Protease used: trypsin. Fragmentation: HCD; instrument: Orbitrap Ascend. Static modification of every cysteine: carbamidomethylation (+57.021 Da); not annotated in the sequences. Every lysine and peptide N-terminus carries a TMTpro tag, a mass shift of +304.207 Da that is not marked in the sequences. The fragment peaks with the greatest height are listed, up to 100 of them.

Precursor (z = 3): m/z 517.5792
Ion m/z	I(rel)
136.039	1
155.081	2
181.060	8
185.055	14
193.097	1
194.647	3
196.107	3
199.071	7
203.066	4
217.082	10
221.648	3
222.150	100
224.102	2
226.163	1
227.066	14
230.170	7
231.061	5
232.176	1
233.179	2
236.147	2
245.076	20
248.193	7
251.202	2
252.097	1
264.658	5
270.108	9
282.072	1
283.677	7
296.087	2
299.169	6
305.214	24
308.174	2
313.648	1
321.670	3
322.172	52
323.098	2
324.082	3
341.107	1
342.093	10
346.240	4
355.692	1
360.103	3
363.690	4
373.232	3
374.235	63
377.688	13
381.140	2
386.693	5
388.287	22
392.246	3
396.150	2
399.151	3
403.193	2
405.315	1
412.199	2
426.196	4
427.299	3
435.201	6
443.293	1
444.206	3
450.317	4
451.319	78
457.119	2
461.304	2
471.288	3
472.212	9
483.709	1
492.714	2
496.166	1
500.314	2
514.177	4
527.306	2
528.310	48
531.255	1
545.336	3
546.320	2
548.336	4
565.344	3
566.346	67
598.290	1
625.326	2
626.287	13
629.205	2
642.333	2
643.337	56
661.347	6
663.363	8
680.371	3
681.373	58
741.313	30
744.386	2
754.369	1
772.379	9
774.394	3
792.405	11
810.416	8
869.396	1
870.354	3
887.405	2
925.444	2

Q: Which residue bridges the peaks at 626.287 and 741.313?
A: Taking the difference yields 115.026, in agreement with aspartate (D), residue mass 115.027.

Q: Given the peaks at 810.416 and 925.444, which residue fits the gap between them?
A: That is a gap of 115.028, so it matches aspartate (D) (residue mass 115.027).

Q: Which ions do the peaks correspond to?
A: int PG = 155.081; int DD-CO = 203.066; int DE-CO = 217.082; y1++ = 226.163; int DE-H2O = 227.066; int DD = 231.061; int DE = 245.076; int PGD = 270.108; y2++ = 283.677; cleaved tag = 305.214; int DED-H2O = 342.093; int DED = 360.103; int PGDE = 399.151; y1 = 451.319; b2-H3PO4 = 471.288; b1 = 472.212; int PGDED = 514.177; b3-H3PO4 = 528.310; y7-H2O++ = 531.255; y2-H2O = 548.336; y2 = 566.346; a3 = 598.290; b3 = 626.287; int PGDEDD = 629.205; b4-H3PO4 = 643.337; y3-H2O = 663.363; y3 = 681.373; b4 = 741.313; b5-H3PO4 = 772.379; y4-H2O = 792.405; y4 = 810.416; b5 = 870.354; b6-H3PO4 = 887.405; y5 = 925.444

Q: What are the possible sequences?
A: S(+79.97)PGDEDDK
ID confidence: 0.99

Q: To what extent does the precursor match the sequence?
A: The computed m/z is 517.5792; the error is therefore 0.0 ppm.

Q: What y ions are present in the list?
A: y1, y2, y3, y4 and y5.